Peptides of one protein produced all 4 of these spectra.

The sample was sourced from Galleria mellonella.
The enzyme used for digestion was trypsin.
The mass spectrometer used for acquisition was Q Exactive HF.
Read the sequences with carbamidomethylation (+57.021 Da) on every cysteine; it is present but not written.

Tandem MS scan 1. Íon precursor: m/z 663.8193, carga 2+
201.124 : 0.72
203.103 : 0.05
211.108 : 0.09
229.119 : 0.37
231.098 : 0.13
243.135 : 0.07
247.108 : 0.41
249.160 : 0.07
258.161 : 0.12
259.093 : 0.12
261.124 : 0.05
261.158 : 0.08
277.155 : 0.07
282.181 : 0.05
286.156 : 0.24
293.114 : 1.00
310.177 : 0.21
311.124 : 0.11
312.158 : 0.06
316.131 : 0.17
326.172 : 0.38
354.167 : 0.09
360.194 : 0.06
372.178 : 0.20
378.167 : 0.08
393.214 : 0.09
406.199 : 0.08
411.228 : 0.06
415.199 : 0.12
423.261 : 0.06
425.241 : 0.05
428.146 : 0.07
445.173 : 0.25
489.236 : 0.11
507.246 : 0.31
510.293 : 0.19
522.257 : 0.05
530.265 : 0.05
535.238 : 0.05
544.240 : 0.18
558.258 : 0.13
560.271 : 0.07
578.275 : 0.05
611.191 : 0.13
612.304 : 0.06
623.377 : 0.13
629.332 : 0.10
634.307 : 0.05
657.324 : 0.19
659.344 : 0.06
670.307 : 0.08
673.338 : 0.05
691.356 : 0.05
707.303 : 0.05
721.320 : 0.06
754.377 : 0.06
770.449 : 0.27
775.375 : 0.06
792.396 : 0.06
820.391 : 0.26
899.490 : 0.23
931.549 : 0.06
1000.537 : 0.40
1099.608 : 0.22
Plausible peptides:
* VWEELYPVEY 99%
Assignments:
a2 258.161
b2 286.156
y2-H2O 293.114
y2 311.124
int(PVE) 326.172
int(EEL-H2O) 354.167
int(YPV) 360.194
int(EEL) 372.178
int(ELY) 406.199
b3 415.199
int(WEE) 445.173
y4-H2O 489.236
y4 507.246
int(EELY) 535.238
b4 544.240
int(WEEL) 558.258
a5 629.332
b5 657.324
y5 670.307
a6 792.396
b6 820.391
Looks chimeric with: EVVTEFLSLYK, 2+, precursor 664.36. Ions: b2 229.119, y2 310.177, y3 423.261, y4 510.293, y5 623.377, y6 770.449, y7 899.490, y8 1000.537, y9 1099.608

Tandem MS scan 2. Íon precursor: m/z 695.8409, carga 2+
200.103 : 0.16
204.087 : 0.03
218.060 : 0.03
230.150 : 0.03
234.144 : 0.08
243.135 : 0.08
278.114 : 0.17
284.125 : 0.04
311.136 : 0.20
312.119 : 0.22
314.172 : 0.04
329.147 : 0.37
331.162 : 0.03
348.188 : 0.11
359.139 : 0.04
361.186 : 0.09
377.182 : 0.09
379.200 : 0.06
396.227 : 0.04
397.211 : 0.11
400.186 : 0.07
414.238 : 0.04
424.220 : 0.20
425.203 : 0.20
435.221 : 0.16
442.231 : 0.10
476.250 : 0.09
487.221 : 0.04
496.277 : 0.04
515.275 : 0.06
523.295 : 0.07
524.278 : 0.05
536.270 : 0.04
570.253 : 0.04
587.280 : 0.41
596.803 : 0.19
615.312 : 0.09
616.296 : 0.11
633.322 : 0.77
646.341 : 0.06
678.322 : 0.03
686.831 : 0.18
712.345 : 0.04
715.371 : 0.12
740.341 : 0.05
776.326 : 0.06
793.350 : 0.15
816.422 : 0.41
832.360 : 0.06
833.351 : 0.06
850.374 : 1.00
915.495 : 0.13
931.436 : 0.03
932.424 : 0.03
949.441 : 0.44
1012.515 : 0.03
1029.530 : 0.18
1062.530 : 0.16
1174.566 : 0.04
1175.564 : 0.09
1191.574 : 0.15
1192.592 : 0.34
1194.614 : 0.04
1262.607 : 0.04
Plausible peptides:
* QAELVGCPTSNSK 99%
Assignments:
b2 200.103
int(GC) 218.060
y2 234.144
int(EL) 243.135
b3-H2O 311.136
b3-NH3 312.119
int(AEL) 314.172
b3 329.147
y3-NH3 331.162
y3 348.188
int(CPT) 359.139
int(PTSN) 400.186
a4 414.238
b4-H2O 424.220
b4-NH3 425.203
y4 435.221
b4 442.231
b5-NH3 524.278
y5 536.270
y11-H2O²⁺ 587.280
y6-H2O 615.312
y6-NH3 616.296
y6 633.322
p-H2O²⁺ 686.831
b7-H2O 740.341
y7-NH3 776.326
y7 793.350
y8-H2O 832.360
y8-NH3 833.351
y8 850.374
y9-H2O 931.436
y9-NH3 932.424
y9 949.441
y10 1062.530
y11 1191.574
y12 1262.607
Looks chimeric with: VVYNVTKPEGER, 2+, precursor 695.87. Ions: y3 361.186, b4 476.250, y6 715.371, y7 816.422, y8 915.495, y9 1029.530, y10 1192.592

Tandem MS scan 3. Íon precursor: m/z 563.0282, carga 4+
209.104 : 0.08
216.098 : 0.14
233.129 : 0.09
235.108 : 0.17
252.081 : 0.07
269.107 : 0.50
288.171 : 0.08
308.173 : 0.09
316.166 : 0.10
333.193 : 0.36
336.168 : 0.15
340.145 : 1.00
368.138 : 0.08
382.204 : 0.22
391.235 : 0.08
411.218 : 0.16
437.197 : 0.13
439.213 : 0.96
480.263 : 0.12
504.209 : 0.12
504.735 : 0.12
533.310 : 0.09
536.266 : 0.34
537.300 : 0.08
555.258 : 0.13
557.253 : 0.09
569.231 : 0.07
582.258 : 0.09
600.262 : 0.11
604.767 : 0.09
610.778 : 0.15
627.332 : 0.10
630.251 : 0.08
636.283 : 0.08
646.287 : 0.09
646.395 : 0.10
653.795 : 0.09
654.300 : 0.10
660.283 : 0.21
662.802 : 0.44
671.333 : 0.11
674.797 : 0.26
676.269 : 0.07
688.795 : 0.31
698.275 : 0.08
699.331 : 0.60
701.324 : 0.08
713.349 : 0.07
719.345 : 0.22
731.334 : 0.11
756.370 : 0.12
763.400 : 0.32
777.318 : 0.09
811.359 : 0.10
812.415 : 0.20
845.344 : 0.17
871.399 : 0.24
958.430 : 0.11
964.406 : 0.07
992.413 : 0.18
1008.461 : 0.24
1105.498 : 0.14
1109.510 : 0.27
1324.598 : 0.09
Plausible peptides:
* MHAVPYIISQTHDEFFWK 99%
Assignments:
int(HA) 209.104
int(SQ) 216.098
b2 269.107
int(HAV) 308.173
y2-NH3 316.166
y2 333.193
b3 340.145
a4 411.218
b4 439.213
y3 480.263
y7²⁺ 504.735
b5 536.266
y8²⁺ 555.258
y9-NH3²⁺ 610.778
y4 627.332
y10-H2O²⁺ 653.795
y10-H2O²⁺ M+1 654.300
y10²⁺ 662.802
a6 671.333
b6 699.331
y11²⁺ 719.345
y5 756.370
b7 812.415
y6 871.399
y7 1008.461
y8 1109.510
y10 1324.598

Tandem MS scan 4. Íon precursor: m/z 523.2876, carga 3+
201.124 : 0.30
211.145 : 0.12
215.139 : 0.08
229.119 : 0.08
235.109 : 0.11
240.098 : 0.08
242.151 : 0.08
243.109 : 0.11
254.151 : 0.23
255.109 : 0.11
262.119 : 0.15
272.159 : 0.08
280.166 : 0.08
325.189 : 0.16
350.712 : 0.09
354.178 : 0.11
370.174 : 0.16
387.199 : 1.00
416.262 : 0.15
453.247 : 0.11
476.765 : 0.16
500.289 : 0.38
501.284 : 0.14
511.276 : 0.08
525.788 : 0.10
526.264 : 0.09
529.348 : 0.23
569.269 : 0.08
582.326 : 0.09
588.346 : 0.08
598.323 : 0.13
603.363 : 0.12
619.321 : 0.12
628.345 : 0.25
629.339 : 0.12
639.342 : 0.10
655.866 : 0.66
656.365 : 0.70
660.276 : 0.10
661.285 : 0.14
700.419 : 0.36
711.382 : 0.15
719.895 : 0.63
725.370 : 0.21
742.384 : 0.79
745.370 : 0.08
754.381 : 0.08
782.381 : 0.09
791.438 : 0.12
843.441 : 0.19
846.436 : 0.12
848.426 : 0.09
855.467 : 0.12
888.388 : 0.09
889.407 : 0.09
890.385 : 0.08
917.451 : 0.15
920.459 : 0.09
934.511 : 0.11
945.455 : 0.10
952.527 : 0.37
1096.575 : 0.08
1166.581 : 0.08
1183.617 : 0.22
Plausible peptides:
* AISISGSPINQLPDR 99%
Assignments:
b3-H2O 254.151
b3 272.159
int(PIN) 325.189
y3-NH3 370.174
y3 387.199
int(PINQ) 453.247
y8²⁺ 476.765
y4 500.289
y9-H2O²⁺ 511.276
b7-H2O 598.323
y5 628.345
y6-NH3 725.370
y6 742.384
y7 855.467
y8-H2O 934.511
y8 952.527
y10 1096.575
y11-NH3 1166.581
y11 1183.617

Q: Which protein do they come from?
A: Carboxylic ester hydrolase (LOC113509382, A0ABM3MDG1).

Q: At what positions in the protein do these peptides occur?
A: AISISGSPINQLPDR (285-299), QAELVGCPTSNSK (309-321), MHAVPYIISQTHDEFFWK (380-397), VWEELYPVEY (602-611).

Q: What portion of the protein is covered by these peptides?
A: 56 of 611 residues (9%).